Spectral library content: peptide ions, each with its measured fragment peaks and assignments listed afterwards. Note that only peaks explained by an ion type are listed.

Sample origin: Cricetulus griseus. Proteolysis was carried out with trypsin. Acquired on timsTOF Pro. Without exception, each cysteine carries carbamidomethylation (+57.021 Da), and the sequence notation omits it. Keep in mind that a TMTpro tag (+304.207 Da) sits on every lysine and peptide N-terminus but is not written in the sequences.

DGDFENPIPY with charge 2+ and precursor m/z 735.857
120.082 | 85 <immonium F>
279.134 | 23 <y2>
391.161 | 3 <int(FEN)>
420.236 | 2 <b1>
477.263 | 2 <b2>
564.294 | 3 <a3>
574.281 | 3 <b3-H2O>
592.288 | 55 <b3>
711.363 | 4 <a4>
739.357 | 41 <b4>
840.406 | 6 <a5>
850.382 | 2 <b5-H2O>
868.399 | 56 <b5>
954.452 | 14 <a6>
965.417 | 5 <b6-NH3>
982.445 | 100 <b6>
1079.491 | 15 <b7>
1192.587 | 6 <b8>
Match probability: 0.99

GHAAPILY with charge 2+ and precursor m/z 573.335
110.072 | 100 <immonium H>
111.074 | 2 <immonium H 13C>
169.097 | 2 <int(AP)>
295.166 | 1 <y2>
324.226 | 1 <int(PIL)>
334.240 | 2 <a1>
362.237 | 20 <b1>
471.299 | 23 <a2>
499.295 | 50 <b2>
542.335 | 7 <a3>
570.331 | 47 <b3>
613.375 | 13 <a4>
641.367 | 50 <b4>
Match probability: 0.90

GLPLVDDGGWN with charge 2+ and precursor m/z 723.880
159.093 | 100 <immonium W>
173.057 | 3 <int(DG)>
183.149 | 6 <int(LP-CO)>
211.142 | 2 <int(LP)>
302.114 | 4 <y2-NH3>
345.104 | 1 <int(DDGG)>
362.239 | 2 <b1>
425.240 | 2 <int(PLVD)>
447.330 | 4 <a2>
475.321 | 26 <b2>
531.188 | 1 <y5-NH3>
540.263 | 2 <int(PLVDD)>
657.464 | 3 <a4>
685.455 | 40 <b4>
756.535 | 3 <a5>
784.523 | 20 <b5>
899.554 | 2 <b6>
1014.578 | 6 <b7>
1053.583 | 3 <b8-H2O>
1071.598 | 2 <b8>
1128.627 | 10 <b9>
Match probability: 0.99